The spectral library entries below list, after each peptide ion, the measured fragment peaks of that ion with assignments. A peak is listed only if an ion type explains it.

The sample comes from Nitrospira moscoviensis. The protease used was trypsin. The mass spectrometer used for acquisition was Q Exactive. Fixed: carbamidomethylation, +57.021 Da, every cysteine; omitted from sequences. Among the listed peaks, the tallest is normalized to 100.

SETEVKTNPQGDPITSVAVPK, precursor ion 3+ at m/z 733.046
189.086 69 a2
217.081 64 b2
226.153 12 y2-H2O
244.164 100 y2
283.139 8 internal PQG
294.180 8 internal PIT-H2O
300.117 16 b3-H2O
312.191 17 internal PIT
318.128 9 b3
343.234 9 y3
359.191 13 internal TSVA
398.165 35 internal PQGD
414.269 10 y4
429.162 17 b4-H2O
447.170 13 b4
456.280 18 y9²⁺
528.228 8 b5-H2O
546.241 11 b5
569.326 22 internal PITSVA
600.371 11 y6
701.422 34 y7
889.422 25 b8
911.547 36 y9
1083.600 13 y11
Match confidence: almost certain, 99%

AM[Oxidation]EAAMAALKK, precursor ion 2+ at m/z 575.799
84.081 20 immonium K-NH3
102.055 13 immonium E
104.053 10 immonium M
129.102 100 y1-H2O
130.086 10 y1-NH3
147.112 40 y1
155.081 52 b2-CH4SO
219.079 76 b2
272.122 12 internal EAA
274.120 19 internal AAM
275.206 42 y2
284.123 26 b3-CH4SO
348.121 30 b3
355.157 10 b4-CH4SO
388.290 25 y3
459.326 19 y4
530.363 16 y5
540.281 12 y10²⁺
543.798 27 precursor-CH4SO²⁺
661.401 19 y6
732.439 19 y7
803.475 22 y8
932.521 43 y9
Match confidence: almost certain, 99%

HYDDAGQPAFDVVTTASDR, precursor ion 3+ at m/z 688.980
175.118 67 y1
301.129 18 b2
360.152 14 y3-NH3
377.179 15 y3
431.191 41 y4-NH3
531.181 19 b4
549.266 21 y5
602.221 19 b5
650.308 48 y6
659.242 19 b6
749.373 65 y7
787.291 100 b7
848.441 29 y8
963.476 27 y9
Match confidence: almost certain, 99%